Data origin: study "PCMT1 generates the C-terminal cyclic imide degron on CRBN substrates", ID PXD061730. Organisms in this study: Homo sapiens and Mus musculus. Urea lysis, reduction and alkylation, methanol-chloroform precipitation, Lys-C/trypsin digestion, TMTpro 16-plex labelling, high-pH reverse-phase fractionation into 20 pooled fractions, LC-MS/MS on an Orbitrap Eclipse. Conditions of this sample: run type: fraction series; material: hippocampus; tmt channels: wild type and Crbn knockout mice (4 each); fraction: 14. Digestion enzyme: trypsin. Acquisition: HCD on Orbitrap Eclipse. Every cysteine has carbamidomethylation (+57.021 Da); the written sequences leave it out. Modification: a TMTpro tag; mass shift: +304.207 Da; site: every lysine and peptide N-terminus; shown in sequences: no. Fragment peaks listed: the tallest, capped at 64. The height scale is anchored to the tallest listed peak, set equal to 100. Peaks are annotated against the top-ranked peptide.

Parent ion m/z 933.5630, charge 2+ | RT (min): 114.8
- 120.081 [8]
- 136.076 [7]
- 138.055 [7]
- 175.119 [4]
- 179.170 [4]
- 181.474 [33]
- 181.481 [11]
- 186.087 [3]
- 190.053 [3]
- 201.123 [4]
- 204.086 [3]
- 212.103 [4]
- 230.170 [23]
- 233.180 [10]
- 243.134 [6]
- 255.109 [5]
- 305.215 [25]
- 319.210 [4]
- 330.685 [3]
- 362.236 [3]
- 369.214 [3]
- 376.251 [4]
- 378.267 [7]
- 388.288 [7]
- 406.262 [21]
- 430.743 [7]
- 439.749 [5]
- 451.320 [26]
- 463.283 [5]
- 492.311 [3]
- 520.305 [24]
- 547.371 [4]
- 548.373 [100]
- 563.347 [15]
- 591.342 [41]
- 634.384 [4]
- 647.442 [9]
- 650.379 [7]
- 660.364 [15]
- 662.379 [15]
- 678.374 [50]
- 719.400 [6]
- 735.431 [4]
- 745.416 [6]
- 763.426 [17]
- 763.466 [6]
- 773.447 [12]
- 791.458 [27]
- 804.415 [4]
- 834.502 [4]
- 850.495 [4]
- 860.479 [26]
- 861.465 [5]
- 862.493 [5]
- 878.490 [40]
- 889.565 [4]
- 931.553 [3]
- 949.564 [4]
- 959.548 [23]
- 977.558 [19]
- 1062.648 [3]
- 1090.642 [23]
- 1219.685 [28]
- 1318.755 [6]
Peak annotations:
y(1) +K: 451.320
y(2) +P: 548.373
y(3) +V: 647.442
y(5) +LE: 889.565
b(1) +T: 406.262
b(2) +N: 520.305
b(3) +A: 591.342
b(4) +S: 678.374
b(5) +I: 791.458
b(6) +S: 878.490
b(7) +V: 977.558
b(8) +L: 1090.642
b(9) +E: 1219.685
b(10) +V: 1318.755
b(4)-H2O: 660.364
b(5)-H2O: 773.447
b(6)-H2O: 860.479
b(6)-NH3: 861.465
b(7)-H2O: 959.548
a(1): 378.267
a(2): 492.311
a(3): 563.347
a(4): 650.379
a(5): 763.466
a(6): 850.495
a(7): 949.564
a(8): 1062.648
int NA: 186.087
int SI: 201.123
int LE: 243.134
whole tag: 305.215
Peptide candidates:
1. TNASISVLEVPK, 0.99
Mods: only the fixed ones | Formula: C71[13C]14H146N16[15N]4O25 | Precursor mass error: -0.2 ppm | Explained intensity: 71% | Bonds covered: 11 of 11 | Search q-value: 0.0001 | Observed mass: 1865.111 Da